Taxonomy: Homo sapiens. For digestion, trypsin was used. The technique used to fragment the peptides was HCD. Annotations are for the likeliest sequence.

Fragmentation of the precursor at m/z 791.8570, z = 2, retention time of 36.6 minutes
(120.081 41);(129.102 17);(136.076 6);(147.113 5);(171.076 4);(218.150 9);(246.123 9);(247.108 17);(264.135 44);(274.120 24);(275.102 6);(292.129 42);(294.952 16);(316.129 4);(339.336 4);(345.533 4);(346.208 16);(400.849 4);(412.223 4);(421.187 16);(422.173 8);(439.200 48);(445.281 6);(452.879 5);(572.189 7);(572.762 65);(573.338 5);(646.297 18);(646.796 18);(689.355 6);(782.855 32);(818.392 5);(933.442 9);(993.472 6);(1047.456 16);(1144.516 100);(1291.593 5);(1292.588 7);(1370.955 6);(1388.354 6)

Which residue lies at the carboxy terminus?
K, lysine.

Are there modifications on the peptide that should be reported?
Affirmative: deamidation on Q9.

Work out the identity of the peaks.
- 147.113: y1
- 218.150: y2
- 346.208: y4
- 445.281: y5
- 689.355: y7
- 818.392: y8
- 1047.456: y10
- 1144.516: y11
- 572.762: y11++
- 1291.593: y12
- 646.297: y12++
- 292.129: b2
- 439.200: b3
- 129.102: y1-H2O
- 274.120: b2-H2O
- 275.102: b2-NH3
- 421.187: b3-H2O
- 422.173: b3-NH3
- 264.135: a2
- 782.855: p-H2O++
- 120.081: immonium F
- 136.076: immonium Y
- 646.796: y12++ M+1
- 1292.588: y12 M+1

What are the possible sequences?
  QYFPNDEDQ[+0.9840]VGAAK 85%
  QYFPN[+0.9840]DEDQVGAAK 10%